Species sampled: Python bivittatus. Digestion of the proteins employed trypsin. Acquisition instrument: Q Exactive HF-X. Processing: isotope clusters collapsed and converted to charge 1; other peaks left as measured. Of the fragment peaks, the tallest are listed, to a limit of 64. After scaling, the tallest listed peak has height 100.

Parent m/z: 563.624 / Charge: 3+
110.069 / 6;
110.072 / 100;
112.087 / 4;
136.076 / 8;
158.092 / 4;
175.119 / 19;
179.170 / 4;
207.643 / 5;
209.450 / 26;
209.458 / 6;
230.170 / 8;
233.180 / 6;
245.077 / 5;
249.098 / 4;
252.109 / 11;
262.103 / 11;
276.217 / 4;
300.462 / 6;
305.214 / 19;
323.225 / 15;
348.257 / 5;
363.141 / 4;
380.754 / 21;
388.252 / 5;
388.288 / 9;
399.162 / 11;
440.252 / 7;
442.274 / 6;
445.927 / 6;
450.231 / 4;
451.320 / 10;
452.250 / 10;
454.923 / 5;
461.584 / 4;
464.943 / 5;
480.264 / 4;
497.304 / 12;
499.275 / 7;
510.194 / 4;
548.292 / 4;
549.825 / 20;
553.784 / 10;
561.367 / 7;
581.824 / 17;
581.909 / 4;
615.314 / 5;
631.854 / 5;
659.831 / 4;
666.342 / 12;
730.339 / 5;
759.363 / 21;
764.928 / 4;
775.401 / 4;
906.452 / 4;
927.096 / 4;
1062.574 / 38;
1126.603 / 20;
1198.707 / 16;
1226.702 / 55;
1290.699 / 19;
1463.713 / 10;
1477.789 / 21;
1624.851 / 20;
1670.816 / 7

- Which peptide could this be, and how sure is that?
  * [+304.2071]-M[+15.9949]YDK[+304.2071]QHNE	99%

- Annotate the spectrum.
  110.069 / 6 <unassigned>;
110.072 / 100 <Imm-H>;
112.087 / 4 <unassigned>;
136.076 / 8 <Imm-Y>;
158.092 / 4 <unassigned>;
175.119 / 19 <unassigned>;
179.170 / 4 <unassigned>;
207.643 / 5 <unassigned>;
209.450 / 26 <unassigned>;
209.458 / 6 <unassigned>;
230.170 / 8 <unassigned>;
233.180 / 6 <unassigned>;
245.077 / 5 <y2-NH3+>;
249.098 / 4 <unassigned>;
252.109 / 11 <unassigned>;
262.103 / 11 <y2+>;
276.217 / 4 <unassigned>;
300.462 / 6 <unassigned>;
305.214 / 19 <whole tag>;
323.225 / 15 <unassigned>;
348.257 / 5 <unassigned>;
363.141 / 4 <unassigned>;
380.754 / 21 <unassigned>;
388.252 / 5 <unassigned>;
388.288 / 9 <unassigned>;
399.162 / 11 <y3+>;
440.252 / 7 <unassigned>;
442.274 / 6 <unassigned>;
445.927 / 6 <unassigned>;
450.231 / 4 <unassigned>;
451.320 / 10 <unassigned>;
452.250 / 10 <b1+>;
454.923 / 5 <unassigned>;
461.584 / 4 <unassigned>;
464.943 / 5 <unassigned>;
480.264 / 4 <y5++>;
497.304 / 12 <unassigned>;
499.275 / 7 <unassigned>;
510.194 / 4 <y4-NH3+>;
548.292 / 4 <unassigned>;
549.825 / 20 <unassigned>;
553.784 / 10 <unassigned>;
561.367 / 7 <unassigned>;
581.824 / 17 <b4++>;
581.909 / 4 <unassigned>;
615.314 / 5 <b2+>;
631.854 / 5 <unassigned>;
659.831 / 4 <unassigned>;
666.342 / 12 <b3-CH4SO+>;
730.339 / 5 <b3+>;
759.363 / 21 <unassigned>;
764.928 / 4 <unassigned>;
775.401 / 4 <unassigned>;
906.452 / 4 <unassigned>;
927.096 / 4 <unassigned>;
1062.574 / 38 <unassigned>;
1126.603 / 20 <unassigned>;
1198.707 / 16 <unassigned>;
1226.702 / 55 <b5-CH4SO+>;
1290.699 / 19 <b5+>;
1463.713 / 10 <unassigned>;
1477.789 / 21 <unassigned>;
1624.851 / 20 <unassigned>;
1670.816 / 7 <unassigned>